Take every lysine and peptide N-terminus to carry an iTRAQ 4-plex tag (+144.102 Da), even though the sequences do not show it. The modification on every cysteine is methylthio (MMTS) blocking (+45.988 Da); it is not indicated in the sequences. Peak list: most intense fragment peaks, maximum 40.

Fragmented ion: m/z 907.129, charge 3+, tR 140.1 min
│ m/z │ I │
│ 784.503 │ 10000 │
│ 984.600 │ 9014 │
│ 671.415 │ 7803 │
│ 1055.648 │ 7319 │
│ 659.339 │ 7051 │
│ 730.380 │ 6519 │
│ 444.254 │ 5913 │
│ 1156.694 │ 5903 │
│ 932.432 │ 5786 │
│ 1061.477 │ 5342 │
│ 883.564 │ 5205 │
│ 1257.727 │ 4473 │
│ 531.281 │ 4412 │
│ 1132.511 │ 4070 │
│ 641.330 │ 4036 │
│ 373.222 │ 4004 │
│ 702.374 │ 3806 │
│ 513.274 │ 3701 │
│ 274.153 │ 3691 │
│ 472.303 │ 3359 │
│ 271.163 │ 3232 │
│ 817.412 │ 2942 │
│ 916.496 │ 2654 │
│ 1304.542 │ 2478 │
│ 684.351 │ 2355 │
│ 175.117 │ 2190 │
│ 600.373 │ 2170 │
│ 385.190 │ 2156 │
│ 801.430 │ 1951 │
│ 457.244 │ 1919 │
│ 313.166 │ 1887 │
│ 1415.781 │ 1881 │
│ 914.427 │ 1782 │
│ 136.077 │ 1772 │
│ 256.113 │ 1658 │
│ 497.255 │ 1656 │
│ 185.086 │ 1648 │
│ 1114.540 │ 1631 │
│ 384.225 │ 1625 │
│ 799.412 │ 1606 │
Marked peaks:
ion	m/z
y1	175.117
y5	600.373
y6	671.415
y7	784.503
y8	883.564
y9	984.600
y10	1055.648
y11	1156.694
y12	1257.727
b1	274.153
b2	373.222
b3	444.254
b4	531.281
b5	659.339
b6	730.380
b7	817.412
b8	932.432
b9	1061.477
b10	1132.511
b12	1304.542
b4-H2O	513.274
b5-H2O	641.330
b7-H2O	799.412
b8-H2O	914.427
Interpretation: EVASQASDEAGDGTTTATVLAQAIIR, 99%
Modified residues: only the fixed ones | Formula: C110[13C]3H191N32[15N]O44 | Bond coverage: 20 of 25 | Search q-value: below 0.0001 | Source protein: Chaperonin GroEL (groEL, B5EN19) | Position in protein: 76-101 | Organism: Acidithiobacillus ferrooxidans | Residues the ladder does not order: G11-D12, G13-T14, Q22-I25

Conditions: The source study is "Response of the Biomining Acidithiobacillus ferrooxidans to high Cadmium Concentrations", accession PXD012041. The biological material was derived from Acidithiobacillus ferrooxidans ATCC 53993. The sample: strain: ATCC 53993; material: cells; itraq mix: control (114), adapted to 100 mM CdSO4 (115), 60 min shock in 75 mM CdSO4 (116). The protease here was trypsin. What were the spectra measured on? TripleTOF 5600.